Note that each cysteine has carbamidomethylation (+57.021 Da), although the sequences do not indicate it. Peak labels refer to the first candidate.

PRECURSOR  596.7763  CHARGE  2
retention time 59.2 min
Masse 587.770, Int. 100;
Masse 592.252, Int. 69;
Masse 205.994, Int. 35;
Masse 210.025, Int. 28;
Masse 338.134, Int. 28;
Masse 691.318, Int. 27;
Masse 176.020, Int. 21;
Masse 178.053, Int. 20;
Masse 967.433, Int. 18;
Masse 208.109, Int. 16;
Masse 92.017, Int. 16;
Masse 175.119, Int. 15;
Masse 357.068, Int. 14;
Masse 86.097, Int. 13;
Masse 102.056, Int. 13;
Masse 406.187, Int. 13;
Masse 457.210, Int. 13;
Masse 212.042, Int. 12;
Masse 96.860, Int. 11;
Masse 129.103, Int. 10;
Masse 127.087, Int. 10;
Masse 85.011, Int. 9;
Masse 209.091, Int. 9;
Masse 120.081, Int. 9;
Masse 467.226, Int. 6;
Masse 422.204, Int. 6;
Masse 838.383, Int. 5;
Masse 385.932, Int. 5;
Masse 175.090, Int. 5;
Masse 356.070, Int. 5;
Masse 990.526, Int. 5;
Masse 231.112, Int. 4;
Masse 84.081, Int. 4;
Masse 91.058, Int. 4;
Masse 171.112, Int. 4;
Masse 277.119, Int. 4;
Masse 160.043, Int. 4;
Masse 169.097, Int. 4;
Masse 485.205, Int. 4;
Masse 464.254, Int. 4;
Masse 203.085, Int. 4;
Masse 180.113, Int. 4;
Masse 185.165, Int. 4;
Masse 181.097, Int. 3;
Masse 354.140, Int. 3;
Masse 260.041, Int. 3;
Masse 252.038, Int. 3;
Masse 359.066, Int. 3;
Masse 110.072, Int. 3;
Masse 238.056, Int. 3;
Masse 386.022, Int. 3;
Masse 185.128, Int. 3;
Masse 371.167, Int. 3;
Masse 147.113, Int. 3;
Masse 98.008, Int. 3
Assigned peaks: y1+ at 175.119 | y3+ at 406.187 | y5+ at 592.252 | y6+ at 691.318 | y7+ at 838.383 | y8+ at 967.433 | b2-H2O+ at 208.109 | b2-NH3+ at 209.091 | b3-NH3+ at 338.134 | b4-NH3+ at 485.205 | p-H2O++ at 587.770 | int(EF) at 277.119 | immonium E at 102.056 | immonium F at 120.081
Possible sequences: {"QPEFVGEACR": "99%"}
PTMs: only the fixed ones | Theoretical neutral mass: 1191.5343 Da | Mass error: +3.2 ppm | Backbone bonds with an ion: 6 of 9 | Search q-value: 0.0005 | Source protein: 1-(5-phosphoribosyl)-5-[(5-phosphoribosylamino)methylideneamino] imidazole-4-carboxamide isomerase (hisA, Q9HU43) | Precursor neutral mass: 1191.538 Da | Stretches of unproven order: Q1-P2, G6-E7, A8-C9

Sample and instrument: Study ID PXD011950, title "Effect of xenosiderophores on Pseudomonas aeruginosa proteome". Sample: Pseudomonas aeruginosa PAO1. Conditions of this sample: strain: PAO1; material: cell lysate; medium: iron-starvation medium. Enzymatic digestion was performed using trypsin. Run on Q Exactive.